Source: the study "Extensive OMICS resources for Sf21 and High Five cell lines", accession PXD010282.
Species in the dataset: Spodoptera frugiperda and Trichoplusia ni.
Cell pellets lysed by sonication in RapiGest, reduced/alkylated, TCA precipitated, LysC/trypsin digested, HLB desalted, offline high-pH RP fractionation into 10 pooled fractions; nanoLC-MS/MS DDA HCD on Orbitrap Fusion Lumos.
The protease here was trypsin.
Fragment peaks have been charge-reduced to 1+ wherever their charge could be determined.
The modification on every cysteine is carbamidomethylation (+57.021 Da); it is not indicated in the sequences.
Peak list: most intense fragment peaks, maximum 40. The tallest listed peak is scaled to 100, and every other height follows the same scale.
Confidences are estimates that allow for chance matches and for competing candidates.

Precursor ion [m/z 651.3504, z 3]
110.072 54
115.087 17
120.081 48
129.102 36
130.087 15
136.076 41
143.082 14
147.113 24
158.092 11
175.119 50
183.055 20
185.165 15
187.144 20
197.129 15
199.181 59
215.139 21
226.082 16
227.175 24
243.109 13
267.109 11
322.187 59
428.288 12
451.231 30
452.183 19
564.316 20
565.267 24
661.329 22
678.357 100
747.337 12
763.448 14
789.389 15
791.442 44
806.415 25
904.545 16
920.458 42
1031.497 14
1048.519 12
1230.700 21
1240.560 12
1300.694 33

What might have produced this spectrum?
LLANHELLQNQNIEFR (confident)

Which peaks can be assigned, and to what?
678.36 -> b(6), 199.18 -> a(2), 322.19 -> y(2), 110.07 -> imm H, 175.12 -> y(1), 120.08 -> imm F, 791.44 -> b(7), 920.46 -> y(7), 451.23 -> y(3), 806.42 -> y(6), 227.18 -> b(2), 661.33 -> b(6)-NH3, 564.32 -> y(4), 789.39 -> y(6)-NH3, 1031.50 -> y(8)-NH3, 763.45 -> a(7), 243.11 -> int. QN, 1048.52 -> y(8), 158.09 -> y(1)-NH3, 267.11 -> int. HE

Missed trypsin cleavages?
Missed sites: 0.

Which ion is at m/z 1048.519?
The signal at m/z 1048.519 corresponds to y(8), namely the last 8 residues (QNQNIEFR), charge 1+.

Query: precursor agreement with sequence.
The error is +0.9 ppm, given a calculated m/z of 651.3498.